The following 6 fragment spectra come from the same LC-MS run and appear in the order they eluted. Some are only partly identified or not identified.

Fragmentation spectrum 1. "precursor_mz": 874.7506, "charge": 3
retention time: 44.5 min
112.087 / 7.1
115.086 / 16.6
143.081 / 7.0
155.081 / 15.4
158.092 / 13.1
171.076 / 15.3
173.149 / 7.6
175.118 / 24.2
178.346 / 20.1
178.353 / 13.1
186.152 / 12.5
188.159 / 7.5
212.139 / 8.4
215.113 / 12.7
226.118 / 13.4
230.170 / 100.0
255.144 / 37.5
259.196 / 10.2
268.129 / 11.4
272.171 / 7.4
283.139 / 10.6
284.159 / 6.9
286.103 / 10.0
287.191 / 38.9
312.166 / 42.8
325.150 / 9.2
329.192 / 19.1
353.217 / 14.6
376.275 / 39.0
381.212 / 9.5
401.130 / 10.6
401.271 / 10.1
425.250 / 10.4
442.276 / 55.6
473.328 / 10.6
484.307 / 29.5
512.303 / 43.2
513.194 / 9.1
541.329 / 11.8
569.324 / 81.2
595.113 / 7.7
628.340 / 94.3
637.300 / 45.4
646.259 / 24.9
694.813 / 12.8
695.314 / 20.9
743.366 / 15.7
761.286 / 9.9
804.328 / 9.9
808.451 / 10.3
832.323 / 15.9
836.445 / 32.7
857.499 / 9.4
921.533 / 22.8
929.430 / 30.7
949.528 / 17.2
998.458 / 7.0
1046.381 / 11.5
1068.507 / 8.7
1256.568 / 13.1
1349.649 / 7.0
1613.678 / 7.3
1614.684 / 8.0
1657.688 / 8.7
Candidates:
1) [TMT6plex]-GPQGPP[Oxidation]GLP[Oxidation]GDDGMRGEDGEIGPR (0.70)
2) anything else (0.30)
Precursor neutral mass: 2621.230 Da
Marked peaks:
m/z 112.09: R-NH3 immonium
m/z 143.08: P[Oxidation]G-CO internal
m/z 155.08: GP internal
m/z 158.09: y1-NH3+
m/z 171.08: P[Oxidation]G internal
m/z 175.12: y1+
m/z 226.12: PQ internal
m/z 230.17: intact tag
m/z 255.14: y2-NH3+
m/z 259.20: a1+
m/z 268.13: GPP[Oxidation] internal
m/z 272.17: y2+
m/z 283.14: PQG internal
m/z 284.16: P[Oxidation]GL internal
m/z 286.10: P[Oxidation]GD internal
m/z 287.19: b1+
m/z 312.17: y3-NH3+
m/z 325.15: GPP[Oxidation]G internal
m/z 329.19: y3+
m/z 381.21: PP[Oxidation]GL internal
m/z 401.13: P[Oxidation]GDD internal
m/z 425.25: y4-NH3+
m/z 442.28: y4+
m/z 484.31: a3+
m/z 512.30: b3+
m/z 541.33: a4+
m/z 569.32: b4+
m/z 628.34: y6+
m/z 637.30: y12++
m/z 694.81: y13++
m/z 695.31: y13++ isotope
m/z 743.37: y7+
m/z 808.45: a7+
m/z 836.45: b7+
m/z 921.53: a8+
m/z 929.43: y9+
m/z 949.53: b8+
m/z 1068.51: y10-NH3+
m/z 1256.57: y12-NH3+
m/z 1349.65: b12+

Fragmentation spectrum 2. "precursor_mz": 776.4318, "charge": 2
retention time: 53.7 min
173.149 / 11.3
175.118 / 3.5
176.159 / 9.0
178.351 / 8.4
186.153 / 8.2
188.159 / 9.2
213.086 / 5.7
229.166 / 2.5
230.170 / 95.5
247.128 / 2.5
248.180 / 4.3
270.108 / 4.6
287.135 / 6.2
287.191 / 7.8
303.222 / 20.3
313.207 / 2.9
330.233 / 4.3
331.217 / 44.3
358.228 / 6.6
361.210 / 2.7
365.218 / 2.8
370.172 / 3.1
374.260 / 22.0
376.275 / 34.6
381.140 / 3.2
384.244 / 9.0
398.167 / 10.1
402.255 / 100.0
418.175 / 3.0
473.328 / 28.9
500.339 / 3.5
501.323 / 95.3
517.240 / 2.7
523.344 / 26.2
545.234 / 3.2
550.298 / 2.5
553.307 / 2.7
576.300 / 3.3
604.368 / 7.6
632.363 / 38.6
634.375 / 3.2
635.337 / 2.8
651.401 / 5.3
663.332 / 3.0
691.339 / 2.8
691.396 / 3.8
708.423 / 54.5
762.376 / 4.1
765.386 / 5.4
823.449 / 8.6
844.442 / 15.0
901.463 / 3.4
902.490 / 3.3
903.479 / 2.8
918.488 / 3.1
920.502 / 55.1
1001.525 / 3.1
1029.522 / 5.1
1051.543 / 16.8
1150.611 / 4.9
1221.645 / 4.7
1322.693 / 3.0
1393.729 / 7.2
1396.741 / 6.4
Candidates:
1) [TMT6plex]-TAVMPDGQFK[TMT6plex] (0.99)
Modifications: a TMT 6/10/11-plex tag on the N-terminus and a TMT 6/10/11-plex tag on K10; Precursor neutral mass: 1550.849 Da; Cleavage: one end was not made by the enzyme
Marked peaks:
m/z 213.09: PD internal
m/z 230.17: intact tag
m/z 270.11: PDG internal
m/z 303.22: a1+
m/z 331.22: b1+
m/z 374.26: a2+
m/z 376.28: y1+
m/z 384.24: b2-H2O+
m/z 398.17: PDGQ internal
m/z 402.26: b2+
m/z 473.33: a3+
m/z 501.32: b3+
m/z 523.34: y2+
m/z 545.23: PDGQF internal
m/z 604.37: a4+
m/z 632.36: b4+
m/z 634.38: y3-NH3+
m/z 651.40: y3+
m/z 691.40: y4-NH3+
m/z 708.42: y4+
m/z 823.45: y5+
m/z 844.44: b6+
m/z 901.46: b7+
m/z 902.49: y6-H2O+
m/z 903.48: y6-NH3+
m/z 920.50: y6+
m/z 1001.53: a8+
m/z 1029.52: b8+
m/z 1051.54: y7+
m/z 1150.61: y8+
m/z 1221.65: y9+

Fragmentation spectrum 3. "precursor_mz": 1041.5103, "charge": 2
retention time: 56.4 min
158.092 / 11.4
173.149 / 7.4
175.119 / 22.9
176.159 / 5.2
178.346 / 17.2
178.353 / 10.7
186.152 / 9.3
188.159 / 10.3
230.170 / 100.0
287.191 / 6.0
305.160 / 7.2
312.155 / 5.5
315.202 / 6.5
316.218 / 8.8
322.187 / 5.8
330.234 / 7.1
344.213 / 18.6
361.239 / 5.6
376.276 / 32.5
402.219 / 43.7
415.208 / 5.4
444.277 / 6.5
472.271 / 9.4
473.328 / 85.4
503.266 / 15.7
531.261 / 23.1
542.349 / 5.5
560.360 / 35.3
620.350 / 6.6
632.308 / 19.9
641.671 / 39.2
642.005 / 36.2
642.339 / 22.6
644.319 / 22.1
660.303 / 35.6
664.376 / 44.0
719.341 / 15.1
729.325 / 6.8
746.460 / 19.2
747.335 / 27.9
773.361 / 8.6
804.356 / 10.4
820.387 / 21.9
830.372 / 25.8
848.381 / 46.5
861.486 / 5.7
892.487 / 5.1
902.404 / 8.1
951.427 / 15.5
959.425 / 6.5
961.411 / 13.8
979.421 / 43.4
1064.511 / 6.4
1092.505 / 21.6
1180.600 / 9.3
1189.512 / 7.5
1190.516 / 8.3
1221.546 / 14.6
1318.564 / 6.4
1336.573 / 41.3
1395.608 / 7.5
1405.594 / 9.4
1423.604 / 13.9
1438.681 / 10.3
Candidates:
1) [TMT6plex]-GDEESTMLEDSVSPK[TMT6plex] (0.90)
Modifications: a TMT 6/10/11-plex tag on the N-terminus and a TMT 6/10/11-plex tag on K15; Precursor neutral mass: 2081.006 Da; Cleavage: one end was not made by the enzyme
Marked peaks:
m/z 230.17: intact tag
m/z 287.19: b1+
m/z 376.28: y1+
m/z 402.22: b2+
m/z 473.33: y2+
m/z 503.27: a3+
m/z 531.26: b3+
m/z 542.35: y3-H2O+
m/z 560.36: y3+
m/z 632.31: a4+
m/z 660.30: b4+
m/z 719.34: a5+
m/z 729.33: b5-H2O+
m/z 746.46: y5+
m/z 747.34: b5+
m/z 820.39: a6+
m/z 830.37: b6-H2O+
m/z 848.38: b6+
m/z 861.49: y6+
m/z 951.43: a7+
m/z 961.41: b7-H2O+
m/z 979.42: b7+
m/z 1064.51: a8+
m/z 1092.51: b8+
m/z 1221.55: b9+
m/z 1318.56: b10-H2O+
m/z 1336.57: b10+
m/z 1395.61: a11+
m/z 1405.59: b11-H2O+
m/z 1423.60: b11+

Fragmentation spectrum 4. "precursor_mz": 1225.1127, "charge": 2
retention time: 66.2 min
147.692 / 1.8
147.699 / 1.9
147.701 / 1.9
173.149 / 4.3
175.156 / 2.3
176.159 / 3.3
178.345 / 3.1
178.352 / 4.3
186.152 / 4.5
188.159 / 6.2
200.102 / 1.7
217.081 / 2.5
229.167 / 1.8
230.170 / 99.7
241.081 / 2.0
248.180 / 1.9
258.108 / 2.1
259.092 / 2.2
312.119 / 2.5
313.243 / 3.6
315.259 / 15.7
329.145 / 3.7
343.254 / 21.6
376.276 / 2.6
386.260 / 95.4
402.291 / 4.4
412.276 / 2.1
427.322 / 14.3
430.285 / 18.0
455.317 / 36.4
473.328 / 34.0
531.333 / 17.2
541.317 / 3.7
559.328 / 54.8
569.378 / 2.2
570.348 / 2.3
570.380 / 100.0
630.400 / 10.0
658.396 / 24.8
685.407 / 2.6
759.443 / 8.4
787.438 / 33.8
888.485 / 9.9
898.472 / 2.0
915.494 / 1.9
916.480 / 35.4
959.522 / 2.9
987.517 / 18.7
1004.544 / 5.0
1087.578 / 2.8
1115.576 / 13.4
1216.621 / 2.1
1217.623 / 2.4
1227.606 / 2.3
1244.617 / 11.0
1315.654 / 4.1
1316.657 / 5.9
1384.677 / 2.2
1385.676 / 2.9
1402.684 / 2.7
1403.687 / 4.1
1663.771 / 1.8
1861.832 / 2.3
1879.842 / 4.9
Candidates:
1) [TMT6plex]-LSEVEEAQEASMETDPK[TMT6plex]P isolated at M+1 (0.99)
Modifications: a TMT 6/10/11-plex tag on the N-terminus and a TMT 6/10/11-plex tag on K17; Precursor neutral mass: 2448.211 Da (M+1 peak)
Marked peaks:
m/z 200.10: AQ internal
m/z 217.08: SE internal
m/z 230.17: intact tag
m/z 241.08: EE-H2O internal
m/z 258.11: QE internal
m/z 259.09: EE internal
m/z 315.26: a1+
m/z 329.15: EAQ internal
m/z 343.25: b1+
m/z 402.29: a2+
m/z 412.28: b2-H2O+
m/z 430.29: b2+
m/z 455.32: y2-H2O+
m/z 473.33: y2+
m/z 531.33: a3+
m/z 541.32: b3-H2O+
m/z 559.33: b3+
m/z 570.35: DPK[TMT6plex] internal
m/z 570.38: y3+
m/z 630.40: a4+
m/z 658.40: b4+
m/z 685.41: y4+
m/z 759.44: a5+
m/z 787.44: b5+
m/z 888.49: a6+
m/z 898.47: b6-H2O+
m/z 915.49: y6+
m/z 916.48: b6+
m/z 959.52: a7+
m/z 987.52: b7+
m/z 1087.58: a8+
m/z 1115.58: b8+
m/z 1216.62: a9+
m/z 1217.62: a9+ isotope
m/z 1244.62: b9+
m/z 1315.65: b10+
m/z 1316.66: b10+ isotope
m/z 1384.68: b11-H2O+
m/z 1385.68: b11-H2O+ isotope
m/z 1402.68: b11+
m/z 1403.69: b11+ isotope
m/z 1861.83: b15-NH3+

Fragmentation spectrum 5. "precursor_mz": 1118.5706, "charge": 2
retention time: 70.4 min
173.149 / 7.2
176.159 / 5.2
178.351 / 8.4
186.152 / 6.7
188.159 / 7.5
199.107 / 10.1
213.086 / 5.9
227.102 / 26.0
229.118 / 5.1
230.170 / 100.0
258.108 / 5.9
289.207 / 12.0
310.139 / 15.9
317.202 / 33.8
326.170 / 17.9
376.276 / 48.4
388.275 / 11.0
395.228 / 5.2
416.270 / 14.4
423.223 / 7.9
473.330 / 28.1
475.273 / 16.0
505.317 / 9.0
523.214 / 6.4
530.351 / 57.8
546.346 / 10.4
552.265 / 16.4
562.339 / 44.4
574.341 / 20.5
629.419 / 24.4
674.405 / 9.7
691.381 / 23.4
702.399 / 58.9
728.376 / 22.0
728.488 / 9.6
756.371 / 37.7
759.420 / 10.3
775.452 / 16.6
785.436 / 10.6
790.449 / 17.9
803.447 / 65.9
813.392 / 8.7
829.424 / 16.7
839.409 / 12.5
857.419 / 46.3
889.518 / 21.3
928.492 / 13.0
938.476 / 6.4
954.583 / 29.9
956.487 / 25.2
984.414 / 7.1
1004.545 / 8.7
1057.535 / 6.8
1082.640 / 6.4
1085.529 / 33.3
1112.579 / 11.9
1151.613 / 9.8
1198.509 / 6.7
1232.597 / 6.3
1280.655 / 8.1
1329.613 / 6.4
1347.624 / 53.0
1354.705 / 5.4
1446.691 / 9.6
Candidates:
1) [TMT6plex]-SVGD[Dehydrated]GETVEFDVVEGEK[TMT6plex] (0.80)
2) [TMT6plex]-SVGDGE[Dehydrated]TVEFDVVEGEK[TMT6plex] (0.05)
3) anything else (0.15)
Precursor neutral mass: 2235.127 Da
Marked peaks for the first candidate:
m/z 229.12: VE internal
m/z 230.17: intact tag
m/z 289.21: a1+
m/z 317.20: b1+
m/z 376.28: y1+
m/z 388.28: a2+
m/z 416.27: b2+
m/z 505.32: y2+
m/z 562.34: y3+
m/z 691.38: y4+
m/z 728.38: a6+
m/z 756.37: b6+
m/z 790.45: y5+
m/z 829.42: a7+
m/z 839.41: b7-H2O+
m/z 857.42: b7+
m/z 889.52: y6+
m/z 928.49: a8+
m/z 938.48: b8-H2O+
m/z 956.49: b8+
m/z 1004.55: y7+
m/z 1057.54: a9+
m/z 1085.53: b9+
m/z 1151.61: y8+
m/z 1232.60: b10+
m/z 1280.66: y9+
m/z 1329.61: b11-H2O+
m/z 1347.62: b11+
m/z 1446.69: b12+

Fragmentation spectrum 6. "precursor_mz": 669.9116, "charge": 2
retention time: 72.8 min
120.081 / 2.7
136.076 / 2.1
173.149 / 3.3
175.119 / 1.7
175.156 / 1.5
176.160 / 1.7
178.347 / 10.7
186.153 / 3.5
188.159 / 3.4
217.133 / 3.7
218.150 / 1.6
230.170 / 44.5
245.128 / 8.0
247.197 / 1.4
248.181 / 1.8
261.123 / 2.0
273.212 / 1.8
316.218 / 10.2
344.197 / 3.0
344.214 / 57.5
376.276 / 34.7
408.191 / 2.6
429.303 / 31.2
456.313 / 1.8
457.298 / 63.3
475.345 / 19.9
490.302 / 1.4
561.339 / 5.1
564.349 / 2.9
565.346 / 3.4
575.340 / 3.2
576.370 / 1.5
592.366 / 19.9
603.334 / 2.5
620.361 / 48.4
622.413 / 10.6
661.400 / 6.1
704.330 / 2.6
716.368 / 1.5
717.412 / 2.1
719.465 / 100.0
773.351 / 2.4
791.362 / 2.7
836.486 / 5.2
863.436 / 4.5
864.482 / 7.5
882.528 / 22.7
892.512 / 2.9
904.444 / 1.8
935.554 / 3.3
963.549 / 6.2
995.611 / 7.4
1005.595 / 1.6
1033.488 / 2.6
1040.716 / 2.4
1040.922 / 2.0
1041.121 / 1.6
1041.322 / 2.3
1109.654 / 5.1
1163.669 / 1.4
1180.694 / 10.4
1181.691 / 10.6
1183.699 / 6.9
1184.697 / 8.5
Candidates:
1) [TMT6plex]-NLYPFVK[TMT6plex] (0.99)
Modifications: a TMT 6/10/11-plex tag on the N-terminus and a TMT 6/10/11-plex tag on K7; Precursor neutral mass: 1337.809 Da; Cleavage: one end was not made by the enzyme
Marked peaks:
m/z 120.08: F immonium
m/z 136.08: Y immonium
m/z 217.13: PF-CO internal
m/z 230.17: intact tag
m/z 245.13: PF internal
m/z 261.12: YP internal
m/z 316.22: a1+
m/z 344.20: PFV internal
m/z 344.21: b1+
m/z 376.28: y1+
m/z 408.19: YPF internal
m/z 429.30: a2+
m/z 457.30: b2+
m/z 475.35: y2+
m/z 592.37: a3+
m/z 603.33: b3-NH3+
m/z 620.36: b3+
m/z 622.41: y3+
m/z 661.40: precursor-NH3++
m/z 717.41: b4+
m/z 719.47: y4+
m/z 836.49: a5+
m/z 864.48: b5+
m/z 882.53: y5+
m/z 935.55: a6+
m/z 963.55: b6+
m/z 995.61: y6+

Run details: The study's record names Homo sapiens and Mus musculus. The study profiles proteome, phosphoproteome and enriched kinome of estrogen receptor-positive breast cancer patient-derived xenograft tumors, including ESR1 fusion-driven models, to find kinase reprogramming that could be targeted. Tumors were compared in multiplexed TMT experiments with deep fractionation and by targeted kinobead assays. Recorded for this sample: material: patient-derived xenograft tumor; clinical group: ER-positive breast cancer; fraction: 05. Digestion: trypsin. Fragmentation was carried out by HCD, with LTQ Orbitrap as the instrument.